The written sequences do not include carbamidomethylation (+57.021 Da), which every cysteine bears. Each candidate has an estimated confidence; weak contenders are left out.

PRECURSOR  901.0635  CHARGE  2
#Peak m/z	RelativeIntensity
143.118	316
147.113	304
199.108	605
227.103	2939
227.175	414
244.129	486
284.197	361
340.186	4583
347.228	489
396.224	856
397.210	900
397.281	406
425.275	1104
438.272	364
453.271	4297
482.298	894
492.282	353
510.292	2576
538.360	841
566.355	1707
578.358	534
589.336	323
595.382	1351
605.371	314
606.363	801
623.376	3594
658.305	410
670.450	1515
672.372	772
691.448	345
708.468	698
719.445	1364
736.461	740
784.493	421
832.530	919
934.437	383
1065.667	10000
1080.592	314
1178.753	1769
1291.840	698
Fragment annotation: 147.113 y1 | 347.228 y3 | 670.450 y6 | 784.493 y7 | 1065.667 y10 | 1178.753 y11 | 1291.840 y12 | 397.210 b4 | 510.292 b5 | 623.376 b6 | 736.461 b7 | 492.282 b5-18 | 605.371 b6-18 | 143.118 a2 | 482.298 a5 | 595.382 a6 | 708.468 a7 | 199.108 int. PE-28 | 227.103 int. PE | 227.175 int. LL | 340.186 int. IPE | 396.224 int. PALN | 438.272 int. LNPL | 453.271 int. IPEL | 566.355 int. PELLI | 606.363 int. PALNPL
Suggested sequence: GIPELLIPALNPLILSK
Confidence: near certain
Calculated mass: 1800.1125 Da; Precursor error: -0.0 ppm; Explained intensity: 84%; Bond coverage: 8 of 16; Protein: Uncharacterized protein (PSYICH_LOCUS333, A0A9P0G6H4); Taxon: Psylliodes chrysocephalus; Observed mass: 1800.112 Da; Order not fixed by the main ion series: G1-E4, P8-L10, P12-I14, L15-S16

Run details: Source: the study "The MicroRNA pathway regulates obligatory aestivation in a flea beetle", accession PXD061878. The sample analysed here came from Psylliodes chrysocephalus. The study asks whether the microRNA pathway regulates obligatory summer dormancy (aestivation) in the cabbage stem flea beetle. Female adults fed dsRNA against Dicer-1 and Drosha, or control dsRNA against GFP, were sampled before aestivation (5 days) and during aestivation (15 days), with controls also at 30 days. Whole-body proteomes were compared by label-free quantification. Enzyme: trypsin. These are HCD spectra acquired on Q Exactive.